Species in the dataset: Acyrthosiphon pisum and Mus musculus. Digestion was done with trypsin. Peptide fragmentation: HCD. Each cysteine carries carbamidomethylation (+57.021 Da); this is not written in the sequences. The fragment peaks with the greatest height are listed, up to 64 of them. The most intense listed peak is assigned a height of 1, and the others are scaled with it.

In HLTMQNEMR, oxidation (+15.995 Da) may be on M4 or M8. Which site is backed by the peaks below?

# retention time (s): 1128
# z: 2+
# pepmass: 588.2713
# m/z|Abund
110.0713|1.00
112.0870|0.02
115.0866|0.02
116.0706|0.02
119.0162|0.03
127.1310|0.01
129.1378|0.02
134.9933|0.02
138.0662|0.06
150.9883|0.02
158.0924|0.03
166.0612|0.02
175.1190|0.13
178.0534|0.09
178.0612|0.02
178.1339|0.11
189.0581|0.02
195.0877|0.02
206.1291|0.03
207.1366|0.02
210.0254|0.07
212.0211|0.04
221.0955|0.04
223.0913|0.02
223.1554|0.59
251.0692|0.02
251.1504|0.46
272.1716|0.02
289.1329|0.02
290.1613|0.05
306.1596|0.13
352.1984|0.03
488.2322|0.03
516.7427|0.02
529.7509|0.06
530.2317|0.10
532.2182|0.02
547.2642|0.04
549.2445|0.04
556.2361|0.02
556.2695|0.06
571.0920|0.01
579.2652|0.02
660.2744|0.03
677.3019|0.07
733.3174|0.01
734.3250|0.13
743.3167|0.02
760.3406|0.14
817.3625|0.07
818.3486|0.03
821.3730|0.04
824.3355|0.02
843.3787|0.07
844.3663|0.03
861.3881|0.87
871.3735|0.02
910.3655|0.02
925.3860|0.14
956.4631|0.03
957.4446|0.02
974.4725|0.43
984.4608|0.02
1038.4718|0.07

The site is M4, and the peptide is written HLTM[Oxidation]QNEMR. M4 fits y2 at 306.1596, y4 at 549.2445 and y5 at 677.3019; the alternative, M8, fails to.

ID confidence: 99%
Peak labels: {"H immonium": 110.0713, "R-NH3 immonium": 112.0870, "y1-NH3": 158.0924, "y1": 175.1190, "a2": 223.1554, "b2": 251.1504, "y2-NH3": 289.1329, "y2": 306.1596, "b3": 352.1984, "y4-NH3": 532.2182, "y4": 549.2445, "precursor-CH4SO++": 556.2695, "precursor-H2O++": 579.2652, "y5-NH3": 660.2744, "y5": 677.3019, "y6-CH4SO": 760.3406, "y6": 824.3355, "y7-CH4SO": 861.3881, "y7": 925.3860, "y8-CH4SO": 974.4725, "y8": 1038.4718}